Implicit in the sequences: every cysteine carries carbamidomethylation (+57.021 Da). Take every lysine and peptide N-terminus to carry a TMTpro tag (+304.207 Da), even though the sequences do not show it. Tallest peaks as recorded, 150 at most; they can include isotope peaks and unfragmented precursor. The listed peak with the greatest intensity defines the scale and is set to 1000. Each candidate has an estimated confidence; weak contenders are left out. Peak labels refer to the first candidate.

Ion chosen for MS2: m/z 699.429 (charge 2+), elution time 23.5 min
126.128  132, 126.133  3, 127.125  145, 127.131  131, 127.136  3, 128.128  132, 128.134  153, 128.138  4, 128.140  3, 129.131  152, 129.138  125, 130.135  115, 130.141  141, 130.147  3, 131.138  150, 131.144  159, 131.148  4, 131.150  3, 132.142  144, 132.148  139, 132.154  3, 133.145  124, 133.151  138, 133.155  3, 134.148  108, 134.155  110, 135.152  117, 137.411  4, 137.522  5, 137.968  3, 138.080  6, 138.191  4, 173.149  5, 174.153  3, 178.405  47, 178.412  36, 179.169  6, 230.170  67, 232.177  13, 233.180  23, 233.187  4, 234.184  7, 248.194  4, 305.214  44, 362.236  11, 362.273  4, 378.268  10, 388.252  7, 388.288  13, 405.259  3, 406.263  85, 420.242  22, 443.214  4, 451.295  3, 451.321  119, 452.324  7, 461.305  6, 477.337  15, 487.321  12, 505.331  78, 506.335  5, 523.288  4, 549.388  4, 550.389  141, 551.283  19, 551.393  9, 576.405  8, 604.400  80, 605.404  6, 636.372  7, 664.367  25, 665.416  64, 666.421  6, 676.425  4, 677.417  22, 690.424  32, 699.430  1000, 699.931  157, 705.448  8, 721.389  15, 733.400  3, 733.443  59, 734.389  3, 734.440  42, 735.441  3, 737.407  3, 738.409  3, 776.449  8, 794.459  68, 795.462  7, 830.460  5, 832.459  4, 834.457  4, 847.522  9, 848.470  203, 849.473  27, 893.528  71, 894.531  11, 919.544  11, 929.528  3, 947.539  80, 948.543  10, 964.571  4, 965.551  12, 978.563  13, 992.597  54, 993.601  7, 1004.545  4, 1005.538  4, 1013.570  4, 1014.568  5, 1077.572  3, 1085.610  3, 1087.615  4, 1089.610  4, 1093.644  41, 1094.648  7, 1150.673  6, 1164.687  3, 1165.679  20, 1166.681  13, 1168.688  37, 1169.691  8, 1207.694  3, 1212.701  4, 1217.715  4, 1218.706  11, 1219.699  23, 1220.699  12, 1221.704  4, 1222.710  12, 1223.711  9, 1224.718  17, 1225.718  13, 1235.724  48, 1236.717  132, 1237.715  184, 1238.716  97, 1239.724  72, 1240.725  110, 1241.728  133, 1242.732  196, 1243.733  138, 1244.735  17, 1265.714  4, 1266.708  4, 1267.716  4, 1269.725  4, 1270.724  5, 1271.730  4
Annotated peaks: 451.321 (y1) | 550.389 (y2) | 665.416 (y3) | 794.459 (y4) | 893.528 (y5) | 992.597 (y6) | 406.263 (b1) | 505.331 (b2) | 604.400 (b3) | 733.443 (b4) | 848.470 (b5) | 947.539 (b6) | 776.449 (y4-18) | 487.321 (b2-18) | 830.460 (b5-18) | 929.528 (b6-18) | 378.268 (a1) | 477.337 (a2) | 576.405 (a3) | 705.448 (a4) | 919.544 (a6) | 690.424 (parent-18^2) | 699.430 (parent^2) | 443.214 (internal VVED) | 305.214 (whole tag) | 126.128 (tag reporter) | 126.133 (tag reporter) | 127.125 (tag reporter) | 127.131 (tag reporter) | 127.136 (tag reporter) | 128.128 (tag reporter) | 128.134 (tag reporter) | 128.138 (tag reporter) | 128.140 (tag reporter) | 129.131 (tag reporter) | 129.138 (tag reporter) | 130.135 (tag reporter) | 130.141 (tag reporter) | 130.147 (tag reporter) | 131.138 (tag reporter) | 131.144 (tag reporter) | 131.148 (tag reporter) | 131.150 (tag reporter) | 132.142 (tag reporter) | 132.148 (tag reporter) | 132.154 (tag reporter) | 133.145 (tag reporter) | 133.151 (tag reporter) | 133.155 (tag reporter) | 134.148 (tag reporter) | 134.155 (tag reporter) | 135.152 (tag reporter) | 452.324 (y1+i) | 506.335 (b2+i) | 551.393 (y2+i) | 605.404 (b3+i) | 666.421 (y3+i) | 699.931 (parent^2+i) | 795.462 (y4+i) | 849.473 (b5+i) | 894.531 (y5+i) | 948.543 (b6+i) | 993.601 (y6+i)
Proposed sequence: TVVEDVK, high, 99%
Formula: C50[13C]14H110N10[15N]4O19; Calculated mass: 1396.8423 Da; Matched intensity: 72%; Bonds covered: 6 of 6; Protein match: RNA-binding protein Musashi homolog 2 (MSI2, Q96DH6); Location: 121-127; Species: Homo sapiens; Neutral mass: 1396.843 Da; Termini: one end was not made by the enzyme

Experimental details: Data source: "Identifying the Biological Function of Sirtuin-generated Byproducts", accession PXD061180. The sample comes from Homo sapiens. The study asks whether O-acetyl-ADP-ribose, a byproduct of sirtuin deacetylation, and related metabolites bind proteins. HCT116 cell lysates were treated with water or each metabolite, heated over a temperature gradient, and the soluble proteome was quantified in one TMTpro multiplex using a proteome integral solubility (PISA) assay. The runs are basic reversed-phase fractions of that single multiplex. Conditions of this sample: strain: HCT116; material: cell lysate; extract: soluble fraction after 48-58 °C heat gradient; multiplexed treatments: water control, O-acetyl-ADP-ribose, ADP-ribose, nicotinamide, NAD, AMP (1 mM each). Enzyme used for proteolysis: trypsin. Instrument used: Orbitrap Fusion Lumos. Fragmentation used: HCD.